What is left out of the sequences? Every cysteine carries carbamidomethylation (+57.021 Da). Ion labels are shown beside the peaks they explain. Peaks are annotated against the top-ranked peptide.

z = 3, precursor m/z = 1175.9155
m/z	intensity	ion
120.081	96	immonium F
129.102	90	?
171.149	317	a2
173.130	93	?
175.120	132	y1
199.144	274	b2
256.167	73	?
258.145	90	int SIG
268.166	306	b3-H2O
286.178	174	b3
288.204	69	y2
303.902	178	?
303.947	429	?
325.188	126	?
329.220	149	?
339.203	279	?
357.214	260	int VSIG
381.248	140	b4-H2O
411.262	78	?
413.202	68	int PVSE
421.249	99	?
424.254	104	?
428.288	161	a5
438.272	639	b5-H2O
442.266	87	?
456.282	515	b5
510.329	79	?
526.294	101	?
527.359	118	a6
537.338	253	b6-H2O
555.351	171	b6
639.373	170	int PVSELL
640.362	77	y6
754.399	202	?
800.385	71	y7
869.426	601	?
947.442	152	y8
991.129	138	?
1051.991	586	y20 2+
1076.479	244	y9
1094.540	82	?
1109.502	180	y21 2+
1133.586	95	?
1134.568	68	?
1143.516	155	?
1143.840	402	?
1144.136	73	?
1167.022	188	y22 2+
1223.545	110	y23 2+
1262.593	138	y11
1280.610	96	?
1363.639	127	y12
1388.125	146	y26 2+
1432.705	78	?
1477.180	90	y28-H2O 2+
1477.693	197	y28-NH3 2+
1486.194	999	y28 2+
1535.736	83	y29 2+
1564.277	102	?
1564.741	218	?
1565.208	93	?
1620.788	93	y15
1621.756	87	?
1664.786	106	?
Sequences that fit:
- VVSIGVPVSELLDDPCGPAGSLTSVEFCGGTHLR	0.99
Elemental formula: C152H245N41O51S2
Calculated monoisotopic mass: 3524.7280 Da
Cleavages seen: 18 of 33
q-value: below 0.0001
Protein's organism: Mus musculus

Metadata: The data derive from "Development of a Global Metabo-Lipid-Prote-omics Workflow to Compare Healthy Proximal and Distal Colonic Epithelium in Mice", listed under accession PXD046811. Derived from Mus musculus. Recorded for this sample: genotype: wild type; health: healthy. Proteins were proteolysed with trypsin. Instrument: Q Exactive HF-X; fragmentation: HCD.